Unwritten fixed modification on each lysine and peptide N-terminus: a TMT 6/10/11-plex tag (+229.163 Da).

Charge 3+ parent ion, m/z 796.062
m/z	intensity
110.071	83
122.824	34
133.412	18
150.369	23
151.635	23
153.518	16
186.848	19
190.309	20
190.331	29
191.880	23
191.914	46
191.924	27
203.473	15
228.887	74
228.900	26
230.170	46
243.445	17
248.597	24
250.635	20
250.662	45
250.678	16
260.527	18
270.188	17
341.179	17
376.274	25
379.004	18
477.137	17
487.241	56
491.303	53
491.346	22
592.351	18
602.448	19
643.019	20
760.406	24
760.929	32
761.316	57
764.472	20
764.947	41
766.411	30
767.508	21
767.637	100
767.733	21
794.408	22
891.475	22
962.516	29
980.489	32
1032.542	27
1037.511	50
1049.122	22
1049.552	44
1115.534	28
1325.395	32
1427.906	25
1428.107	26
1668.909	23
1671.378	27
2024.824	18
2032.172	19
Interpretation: ANFDTLASHYGWSDSEK
Conf.: very high
Molecular formula: C101[13C]8H158N24[15N]2O34; Monoisotopic mass: 2385.1643 Da; Matched intensity: 21%; Bonds covered: 8 of 16; Residues the ladder does not order: A1-L6, H9-Y10, S13-D14, S15-E16
Assigned peaks:
| m/z | ion |
|---|---|
| 110.071 | imm H |
| 1037.511 | y7 |
| 230.170 | whole tag |
| 1049.552 | b8 |
| 980.489 | y6 |
| 962.516 | b7 |
| 376.274 | y1 |
| 794.408 | y5 |
| 891.475 | b6 |
| 592.351 | y3 |

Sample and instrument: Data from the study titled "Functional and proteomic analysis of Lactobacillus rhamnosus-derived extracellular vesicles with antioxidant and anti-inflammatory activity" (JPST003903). The sample material stems from Lacticaseibacillus rhamnosus. Conditions of this sample: strain: BS-Pro-8 (KCTC 15876BP); material: bacterial vesicles (extracellular vesicles and cell-derived vesicles, pooled); method: TMT 6-plex, nano-LC C18, Orbitrap Exploris 480; tmt channels: extracellular vesicles and cell-derived vesicles. Digestion: trypsin. Note that fragmentation was by HCD.